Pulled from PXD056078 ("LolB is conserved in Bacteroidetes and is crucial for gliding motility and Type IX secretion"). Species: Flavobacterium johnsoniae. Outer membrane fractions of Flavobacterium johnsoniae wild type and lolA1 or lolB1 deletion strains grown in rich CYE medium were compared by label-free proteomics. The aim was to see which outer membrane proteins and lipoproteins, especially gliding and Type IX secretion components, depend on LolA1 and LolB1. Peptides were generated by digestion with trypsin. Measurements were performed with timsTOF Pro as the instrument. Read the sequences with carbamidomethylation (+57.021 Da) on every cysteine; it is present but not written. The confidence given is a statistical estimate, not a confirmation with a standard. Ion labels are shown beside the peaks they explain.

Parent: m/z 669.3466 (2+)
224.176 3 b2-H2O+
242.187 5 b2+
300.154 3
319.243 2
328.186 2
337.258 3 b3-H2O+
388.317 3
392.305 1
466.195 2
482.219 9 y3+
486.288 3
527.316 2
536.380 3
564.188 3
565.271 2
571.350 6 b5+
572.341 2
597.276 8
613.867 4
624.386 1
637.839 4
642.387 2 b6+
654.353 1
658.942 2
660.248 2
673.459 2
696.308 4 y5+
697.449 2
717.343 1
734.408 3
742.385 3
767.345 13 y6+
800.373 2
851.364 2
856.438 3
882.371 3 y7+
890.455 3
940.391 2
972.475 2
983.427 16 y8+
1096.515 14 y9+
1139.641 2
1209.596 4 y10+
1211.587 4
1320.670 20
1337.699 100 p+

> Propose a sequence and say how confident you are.
KLLTDAVDFCR
Match probability: 99%

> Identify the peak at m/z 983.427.
At m/z 983.427: y8+, corresponding to the last 8 residues (TDAVDFCR), charge 1+.

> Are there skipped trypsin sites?
Missed sites: 1, after K1.